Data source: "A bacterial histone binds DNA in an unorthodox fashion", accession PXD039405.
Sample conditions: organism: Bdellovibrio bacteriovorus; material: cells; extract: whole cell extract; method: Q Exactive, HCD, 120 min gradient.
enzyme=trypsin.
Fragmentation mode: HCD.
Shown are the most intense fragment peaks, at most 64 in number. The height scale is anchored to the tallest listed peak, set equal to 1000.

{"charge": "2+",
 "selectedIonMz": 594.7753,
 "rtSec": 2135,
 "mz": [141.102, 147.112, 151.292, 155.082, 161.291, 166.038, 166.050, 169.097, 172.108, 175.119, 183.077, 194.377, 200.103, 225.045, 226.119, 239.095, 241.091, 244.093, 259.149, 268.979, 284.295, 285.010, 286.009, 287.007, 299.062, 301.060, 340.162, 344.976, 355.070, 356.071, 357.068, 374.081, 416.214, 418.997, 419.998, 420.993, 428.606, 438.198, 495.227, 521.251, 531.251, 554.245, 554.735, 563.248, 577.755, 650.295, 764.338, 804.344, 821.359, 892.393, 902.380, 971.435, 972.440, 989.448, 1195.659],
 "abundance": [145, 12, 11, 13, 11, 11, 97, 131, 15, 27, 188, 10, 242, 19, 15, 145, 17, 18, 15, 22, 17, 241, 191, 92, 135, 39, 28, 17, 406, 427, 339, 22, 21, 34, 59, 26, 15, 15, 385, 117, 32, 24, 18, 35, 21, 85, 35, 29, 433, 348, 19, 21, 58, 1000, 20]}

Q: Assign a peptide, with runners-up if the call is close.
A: AQPAGNETMNR
Estimated confidence: firm
Not ruled out: -

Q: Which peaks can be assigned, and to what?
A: 175.119 -> y1 | 521.251 -> y4 | 650.295 -> y5 | 764.338 -> y6 | 821.359 -> y7 | 892.393 -> y8 | 989.448 -> y9 | 495.227 -> y9^2 | 200.103 -> b2 | 971.435 -> y9-H2O | 183.077 -> b2-NH3 | 172.108 -> a2 | 141.102 -> int. PA-CO | 169.097 -> int. PA | 226.119 -> int. QP | 244.093 -> int. NE | 340.162 -> int. PAGN

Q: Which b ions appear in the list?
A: b2.

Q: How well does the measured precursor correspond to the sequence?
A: +0.6 ppm, based on a calculated m/z of 594.7749.